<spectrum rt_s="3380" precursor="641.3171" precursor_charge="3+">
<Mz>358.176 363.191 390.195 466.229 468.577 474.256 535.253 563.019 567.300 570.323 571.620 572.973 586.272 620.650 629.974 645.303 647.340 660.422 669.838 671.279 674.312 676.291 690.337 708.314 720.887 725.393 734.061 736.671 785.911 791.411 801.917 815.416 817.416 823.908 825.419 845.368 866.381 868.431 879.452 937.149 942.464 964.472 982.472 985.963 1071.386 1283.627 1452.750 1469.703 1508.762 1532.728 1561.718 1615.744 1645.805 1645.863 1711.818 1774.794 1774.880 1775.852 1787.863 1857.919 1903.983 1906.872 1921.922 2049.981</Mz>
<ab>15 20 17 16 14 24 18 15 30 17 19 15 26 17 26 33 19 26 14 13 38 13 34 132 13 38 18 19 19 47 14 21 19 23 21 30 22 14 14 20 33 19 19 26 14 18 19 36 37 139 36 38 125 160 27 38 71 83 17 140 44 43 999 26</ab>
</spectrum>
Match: FELGKLM[+15.9949]ELHGEGSSSGK (high, 90%)
PTMs: oxidation on M7 | Error: +2.3 ppm | Share of listed intensity explained: 54% | Bonds covered: 8 of 17 | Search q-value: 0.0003 | From protein: Small ribosomal subunit protein eS1 (RPS3A, P61247) | Taxon: Homo sapiens | Observed mass: 1920.929 Da
Fragment ions: 708.314 -> y8; 845.368 -> y9; 674.312 -> y13++; 1532.728 -> y15; 1645.805 -> y16; 1774.880 -> y17; 390.195 -> b3; 964.472 -> b8; 1775.852 -> b17; 535.253 -> y11-H2O++; 817.416 -> b7-H2O; 1711.818 -> b17-CH4SO; 1921.922 -> precursor

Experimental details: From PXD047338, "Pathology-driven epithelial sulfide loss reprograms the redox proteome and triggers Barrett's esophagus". Biological source: Homo sapiens. Recorded for this sample: material: esophageal biopsy. Enzyme used for proteolysis: trypsin. Analysis was carried out on timsTOF Pro 2.